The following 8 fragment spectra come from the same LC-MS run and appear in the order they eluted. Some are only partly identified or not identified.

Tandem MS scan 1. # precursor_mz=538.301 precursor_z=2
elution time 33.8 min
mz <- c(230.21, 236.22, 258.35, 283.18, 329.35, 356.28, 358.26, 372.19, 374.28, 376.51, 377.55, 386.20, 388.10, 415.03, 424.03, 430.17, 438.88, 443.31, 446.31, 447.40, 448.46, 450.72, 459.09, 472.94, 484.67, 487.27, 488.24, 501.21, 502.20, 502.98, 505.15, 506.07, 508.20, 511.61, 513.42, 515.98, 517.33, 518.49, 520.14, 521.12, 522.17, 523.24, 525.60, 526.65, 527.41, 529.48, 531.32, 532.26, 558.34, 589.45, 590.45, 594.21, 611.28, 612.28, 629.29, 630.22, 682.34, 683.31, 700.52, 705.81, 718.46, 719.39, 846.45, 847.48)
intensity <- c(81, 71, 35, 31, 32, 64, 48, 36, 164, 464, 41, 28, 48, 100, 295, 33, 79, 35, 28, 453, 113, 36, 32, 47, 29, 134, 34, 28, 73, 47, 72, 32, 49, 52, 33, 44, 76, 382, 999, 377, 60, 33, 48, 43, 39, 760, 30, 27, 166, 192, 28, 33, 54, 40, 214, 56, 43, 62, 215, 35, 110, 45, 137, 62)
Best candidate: TQQEAAAK(tmt), 99%
Chemical formula: C42[13C]4H79N12[15N]O16
Species: Mus musculus
Precursor neutral mass: 1074.587 Da
Ion assignments: 376.51: y1, 447.40: y2, 518.49: y3, 589.45: y4, 718.46: y5, 846.45: y6, 424.03: y6²⁺, 230.21: b2, 358.26: b3, 487.27: b4, 558.34: b5, 629.29: b6, 415.03: y6-H2O²⁺, 611.28: b6-H2O, 682.34: b7-H2O, 683.31: b7-NH3, 700.52: y5-H2O or b7, 529.48: precursor-H2O²⁺, 377.55: y1+i, 448.46: y2+i, 488.24: b4+i, 590.45: y4+i, 630.22: b6+i, 719.39: y5+i, 847.48: y6+i

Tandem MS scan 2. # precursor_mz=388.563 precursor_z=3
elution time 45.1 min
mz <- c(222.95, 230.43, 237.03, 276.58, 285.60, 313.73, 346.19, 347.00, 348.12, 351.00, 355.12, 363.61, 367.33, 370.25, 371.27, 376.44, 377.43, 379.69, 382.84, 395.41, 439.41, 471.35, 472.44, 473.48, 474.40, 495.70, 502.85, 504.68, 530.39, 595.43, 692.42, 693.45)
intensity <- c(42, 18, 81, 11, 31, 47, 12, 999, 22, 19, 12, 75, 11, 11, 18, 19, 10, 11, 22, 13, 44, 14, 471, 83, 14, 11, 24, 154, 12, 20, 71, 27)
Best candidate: NK(tmt)PGVYTR, 95%
Chemical formula: C49[13C]4H87N14[15N]O14
Precursor neutral mass: 1162.667 Da
Ion assignments: 439.41: y3, 692.42: y6, 347.00: y6²⁺, 472.44: b2, 237.03: b2²⁺, 285.60: b3²⁺, 313.73: b4²⁺, 363.61: b5²⁺, 382.84: precursor-H2O³⁺, 473.48: b2+i, 693.45: y6+i

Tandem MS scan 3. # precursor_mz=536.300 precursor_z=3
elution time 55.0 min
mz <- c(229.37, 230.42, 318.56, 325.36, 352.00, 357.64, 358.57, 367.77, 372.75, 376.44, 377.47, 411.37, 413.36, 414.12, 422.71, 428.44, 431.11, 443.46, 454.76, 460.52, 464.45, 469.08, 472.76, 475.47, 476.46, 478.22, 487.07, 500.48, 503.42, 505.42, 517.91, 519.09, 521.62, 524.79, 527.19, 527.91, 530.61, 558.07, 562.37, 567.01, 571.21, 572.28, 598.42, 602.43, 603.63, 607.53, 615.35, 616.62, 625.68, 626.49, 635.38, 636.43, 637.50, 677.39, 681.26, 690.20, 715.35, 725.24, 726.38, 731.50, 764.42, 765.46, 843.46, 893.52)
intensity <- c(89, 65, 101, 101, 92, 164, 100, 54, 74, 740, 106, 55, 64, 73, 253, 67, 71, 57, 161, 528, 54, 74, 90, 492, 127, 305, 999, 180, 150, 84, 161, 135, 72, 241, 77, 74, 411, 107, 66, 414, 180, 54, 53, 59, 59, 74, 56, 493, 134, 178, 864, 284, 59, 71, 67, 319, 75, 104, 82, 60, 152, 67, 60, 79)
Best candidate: VEQK(tmt)EEC(cam)VK(tmt), 99%
Chemical formula: C63[13C]8H121N15[15N]2O22S
Species: Mus musculus
Precursor neutral mass: 1605.878 Da
Ion assignments: 376.44: y1, 475.47: y2, 635.38: y3, 318.56: y3²⁺, 764.42: y4, 893.52: y5, 690.20: y7²⁺, 460.52: y7³⁺, 229.37: b2, 843.46: b5, 422.71: b5²⁺, 487.07: b6²⁺, 567.01: b7²⁺, 616.62: b8²⁺, 558.07: b7-H2O²⁺, 530.61: precursor-H2O³⁺, 377.47: y1+i, 476.46: y2+i, 636.43: y3+i, 765.46: y4+i

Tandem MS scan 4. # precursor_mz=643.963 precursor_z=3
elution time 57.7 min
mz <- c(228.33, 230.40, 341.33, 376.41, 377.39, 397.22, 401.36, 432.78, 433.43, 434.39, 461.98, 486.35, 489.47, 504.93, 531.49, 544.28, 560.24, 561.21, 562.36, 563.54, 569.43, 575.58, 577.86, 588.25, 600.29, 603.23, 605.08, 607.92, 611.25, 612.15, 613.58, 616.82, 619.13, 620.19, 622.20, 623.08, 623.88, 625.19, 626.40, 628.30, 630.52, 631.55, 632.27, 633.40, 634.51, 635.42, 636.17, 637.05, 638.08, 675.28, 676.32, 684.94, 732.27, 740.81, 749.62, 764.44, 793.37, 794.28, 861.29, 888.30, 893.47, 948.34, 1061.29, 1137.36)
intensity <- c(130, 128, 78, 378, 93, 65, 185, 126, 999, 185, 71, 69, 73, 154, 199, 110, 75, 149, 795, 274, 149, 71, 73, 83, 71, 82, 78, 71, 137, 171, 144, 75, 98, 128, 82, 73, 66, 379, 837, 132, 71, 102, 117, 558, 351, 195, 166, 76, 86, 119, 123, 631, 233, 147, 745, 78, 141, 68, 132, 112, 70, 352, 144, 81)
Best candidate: MC(cam)K(tmt)DEDEC(cam)AEGK(tmt), 99%
Chemical formula: C71[13C]8H130N18[15N]2O29S3
Species: Mus musculus
Precursor neutral mass: 1928.867 Da
Ion assignments: 376.41: y1, 433.43: y2, 562.36: y3, 633.40: y4, 793.37: y5, 397.22: y5²⁺, 461.98: y6²⁺, 764.44: b4, 893.47: b5, 504.93: b6²⁺, 1137.36: b7, 569.43: b7²⁺, 684.94: b9²⁺, 749.62: b10²⁺, 544.28: y3-H2O, 560.24: b7-H2O²⁺, 632.27: b3-NH3 or y9-H2O²⁺, 638.08: precursor-H2O³⁺, 377.39: y1+i, 434.39: y2+i, 563.54: y3+i, 794.28: y5+i

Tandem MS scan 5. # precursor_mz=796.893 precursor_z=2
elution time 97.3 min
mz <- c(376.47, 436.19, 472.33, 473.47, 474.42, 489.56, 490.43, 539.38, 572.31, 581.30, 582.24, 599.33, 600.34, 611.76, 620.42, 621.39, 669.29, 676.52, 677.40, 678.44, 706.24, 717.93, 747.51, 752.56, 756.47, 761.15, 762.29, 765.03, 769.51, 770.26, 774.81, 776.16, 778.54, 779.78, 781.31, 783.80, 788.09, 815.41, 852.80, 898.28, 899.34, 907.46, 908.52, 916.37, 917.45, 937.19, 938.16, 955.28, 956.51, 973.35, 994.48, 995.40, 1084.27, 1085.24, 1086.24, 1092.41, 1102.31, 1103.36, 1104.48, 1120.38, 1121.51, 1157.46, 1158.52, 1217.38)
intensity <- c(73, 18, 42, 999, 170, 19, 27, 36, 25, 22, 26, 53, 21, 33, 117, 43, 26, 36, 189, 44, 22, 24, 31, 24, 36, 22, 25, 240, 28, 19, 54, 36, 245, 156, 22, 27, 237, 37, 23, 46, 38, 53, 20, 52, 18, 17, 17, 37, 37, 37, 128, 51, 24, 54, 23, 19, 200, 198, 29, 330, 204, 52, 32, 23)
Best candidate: GTNYYSETGFPK(tmt), 99%
Chemical formula: C70[13C]4H106N15[15N]O23
Species: Mus musculus
Precursor neutral mass: 1591.771 Da
Ion assignments: 376.47: y1, 473.47: y2, 620.42: y3, 677.40: y4, 778.54: y5, 907.46: y6, 994.48: y7, 1157.46: y8, 436.19: b4, 599.33: b5, 815.41: b7, 916.37: b8, 973.35: b9, 1120.38: b10, 1217.38: b11, 581.30: b5-H2O, 582.24: b5-NH3, 669.29: b6-NH3, 898.28: b8-H2O, 955.28: b9-H2O, 1102.31: b10-H2O, 788.09: precursor-H2O²⁺, 474.42: y2+i, 600.34: b5+i, 621.39: y3+i, 678.44: y4+i, 908.52: y6+i, 917.45: b8+i, 995.40: y7+i, 1121.51: b10+i, 1158.52: y8+i

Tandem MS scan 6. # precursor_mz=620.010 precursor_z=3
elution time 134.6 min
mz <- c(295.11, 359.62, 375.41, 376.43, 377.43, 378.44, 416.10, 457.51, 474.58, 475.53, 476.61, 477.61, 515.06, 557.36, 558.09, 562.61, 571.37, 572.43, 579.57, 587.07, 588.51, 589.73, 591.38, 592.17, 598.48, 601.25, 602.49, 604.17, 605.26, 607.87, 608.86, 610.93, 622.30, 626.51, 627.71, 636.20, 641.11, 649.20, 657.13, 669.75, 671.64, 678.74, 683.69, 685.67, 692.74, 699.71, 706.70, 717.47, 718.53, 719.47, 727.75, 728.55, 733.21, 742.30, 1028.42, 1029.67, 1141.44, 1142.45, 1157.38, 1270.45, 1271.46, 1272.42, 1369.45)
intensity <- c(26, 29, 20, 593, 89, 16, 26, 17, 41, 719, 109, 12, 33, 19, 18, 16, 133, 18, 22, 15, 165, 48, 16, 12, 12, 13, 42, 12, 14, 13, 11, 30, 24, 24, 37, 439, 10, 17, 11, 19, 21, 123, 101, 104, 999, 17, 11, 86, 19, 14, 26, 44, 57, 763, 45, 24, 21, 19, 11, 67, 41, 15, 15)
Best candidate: FHDIISDAEIEIVK(tmt), 90%
Chemical formula: C82[13C]4H137N18[15N]O26
Species: Mus musculus
Precursor neutral mass: 1857.008 Da
Ion assignments: 376.43: y1, 475.53: y2, 588.51: y3, 717.47: y4, 416.10: y5²⁺, 626.51: b5, 1028.42: b9, 515.06: b9²⁺, 1141.44: b10, 1270.45: b11, 636.20: b11²⁺, 692.74: b12²⁺, 742.30: b13²⁺, 683.69: b12-H2O²⁺, 377.43: y1+i, 476.61: y2+i, 718.53: y4+i, 1142.45: b10+i, 1271.46: b11+i

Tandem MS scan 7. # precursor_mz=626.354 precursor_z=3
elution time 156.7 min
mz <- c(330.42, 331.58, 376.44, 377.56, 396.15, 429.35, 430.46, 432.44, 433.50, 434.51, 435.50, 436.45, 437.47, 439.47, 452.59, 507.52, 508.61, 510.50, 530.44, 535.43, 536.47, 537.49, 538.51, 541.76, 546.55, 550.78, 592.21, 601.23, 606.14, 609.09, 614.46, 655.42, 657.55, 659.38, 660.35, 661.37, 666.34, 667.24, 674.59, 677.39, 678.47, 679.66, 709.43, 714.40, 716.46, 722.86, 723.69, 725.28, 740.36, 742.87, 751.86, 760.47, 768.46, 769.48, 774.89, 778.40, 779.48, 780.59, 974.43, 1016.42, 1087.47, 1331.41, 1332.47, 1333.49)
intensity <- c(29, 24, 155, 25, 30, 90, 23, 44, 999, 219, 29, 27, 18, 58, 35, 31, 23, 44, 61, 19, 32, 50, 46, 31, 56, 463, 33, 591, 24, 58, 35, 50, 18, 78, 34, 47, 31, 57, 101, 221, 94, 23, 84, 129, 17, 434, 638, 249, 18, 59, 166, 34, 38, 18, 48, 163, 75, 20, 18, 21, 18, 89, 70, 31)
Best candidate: SLEVTFTPVIEDIGK(tmt), 99%
Chemical formula: C83[13C]4H142N17[15N]O27
Precursor neutral mass: 1876.040 Da
Ion assignments: 376.44: y1, 433.50: y2, 546.55: y3, 661.37: y4, 550.78: y8²⁺, 601.23: y9²⁺, 674.59: y10²⁺, 725.28: y11²⁺, 330.42: b3, 429.35: b4, 530.44: b5, 677.39: b6, 778.40: b7, 609.09: b11²⁺, 722.86: b13²⁺, 751.86: b14²⁺, 659.38: b6-H2O, 760.47: b7-H2O, 377.56: y1+i, 430.46: b4+i, 434.51: y2+i, 660.35: b6-H2O+i, 678.47: b6+i, 779.48: b7+i

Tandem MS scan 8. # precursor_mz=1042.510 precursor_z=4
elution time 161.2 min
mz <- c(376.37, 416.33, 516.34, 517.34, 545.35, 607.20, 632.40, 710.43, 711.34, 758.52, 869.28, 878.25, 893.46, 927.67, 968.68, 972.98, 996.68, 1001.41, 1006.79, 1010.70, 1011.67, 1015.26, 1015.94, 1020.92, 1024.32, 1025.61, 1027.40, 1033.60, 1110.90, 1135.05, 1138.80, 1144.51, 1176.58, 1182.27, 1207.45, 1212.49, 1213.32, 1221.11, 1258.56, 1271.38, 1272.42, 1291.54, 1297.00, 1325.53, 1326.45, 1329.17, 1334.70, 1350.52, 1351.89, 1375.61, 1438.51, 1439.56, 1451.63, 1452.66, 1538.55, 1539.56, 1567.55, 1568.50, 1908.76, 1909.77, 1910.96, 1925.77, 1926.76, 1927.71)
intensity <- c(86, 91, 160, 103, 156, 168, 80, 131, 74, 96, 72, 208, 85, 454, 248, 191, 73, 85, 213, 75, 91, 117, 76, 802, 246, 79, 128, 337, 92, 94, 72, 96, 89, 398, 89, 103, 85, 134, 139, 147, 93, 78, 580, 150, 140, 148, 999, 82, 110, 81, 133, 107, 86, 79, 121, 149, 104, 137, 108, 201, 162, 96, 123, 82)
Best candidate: (tmt)-TGPC(cam)FTVVSNQM(ox)C(cam)QGQLSGIVC(cam)TK(tmt)TLC(cam)C(cam)ATVGR picked at isotope +2, 40%
Precursor neutral mass: 4166.011 Da (M+2 peak)
Ion assignments: 878.25: y13²⁺, 1006.79: y16²⁺, 996.68: y24³⁺, 1025.61: y25³⁺, 893.46: b6, 1567.55: b12, 1020.92: b16²⁺

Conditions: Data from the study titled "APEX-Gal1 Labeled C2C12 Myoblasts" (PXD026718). Biological source: Mus musculus. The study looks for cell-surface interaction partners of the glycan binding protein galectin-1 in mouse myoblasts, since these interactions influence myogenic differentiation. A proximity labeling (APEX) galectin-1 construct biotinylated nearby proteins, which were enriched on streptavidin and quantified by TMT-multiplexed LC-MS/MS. Peptides were produced with trypsin as the protease. Peptides were fragmented with CID and the spectra were recorded on Orbitrap Fusion. Fragment masses are of low resolution, good to about 0.5 m/z.